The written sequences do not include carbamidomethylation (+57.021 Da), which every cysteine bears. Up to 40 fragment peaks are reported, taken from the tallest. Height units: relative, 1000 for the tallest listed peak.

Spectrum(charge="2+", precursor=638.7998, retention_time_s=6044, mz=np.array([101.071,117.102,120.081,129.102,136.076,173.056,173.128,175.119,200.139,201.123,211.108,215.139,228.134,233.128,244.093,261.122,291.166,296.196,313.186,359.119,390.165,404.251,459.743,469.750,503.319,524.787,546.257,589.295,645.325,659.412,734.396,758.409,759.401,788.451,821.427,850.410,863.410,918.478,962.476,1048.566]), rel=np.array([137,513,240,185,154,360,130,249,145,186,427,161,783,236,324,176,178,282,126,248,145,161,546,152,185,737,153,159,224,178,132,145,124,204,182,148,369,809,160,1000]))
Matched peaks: y1 at 175.12 | y6 at 734.40 | y7 at 821.43 | y8 at 918.48 | y8++ at 459.74 | b2 at 173.06 | b3 at 244.09 | b4 at 359.12 | Imm-Q at 101.07 | Imm-F at 120.08
Best hit: DGADPSGNFQLR (secure, 99%)
Mods: none
Theoretical neutral mass: 1275.5844 Da
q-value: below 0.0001
Order taken from the database: D1-G2, G7-L11

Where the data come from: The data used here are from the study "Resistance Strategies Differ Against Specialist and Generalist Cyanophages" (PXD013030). Conditions of this sample: organism: Synechococcus; treatment: cyanophage infection. Protein digestion was performed with trypsin. Instrument: Q Exactive, HCD.